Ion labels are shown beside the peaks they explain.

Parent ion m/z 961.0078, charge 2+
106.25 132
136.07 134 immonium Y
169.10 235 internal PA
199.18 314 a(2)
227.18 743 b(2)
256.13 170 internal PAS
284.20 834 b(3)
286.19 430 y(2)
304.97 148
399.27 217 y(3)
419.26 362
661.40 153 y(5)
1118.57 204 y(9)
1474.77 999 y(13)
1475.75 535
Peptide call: LLGYPASTNLDDYVLPR[Methyl]
Posterior probability: 40%

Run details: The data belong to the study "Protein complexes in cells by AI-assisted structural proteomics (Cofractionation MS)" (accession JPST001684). Origin (species): Bacillus subtilis subsp. subtilis str. 168. Sample conditions: strain: 168. Proteins were subjected to digestion with trypsin. Acquired on Q Exactive.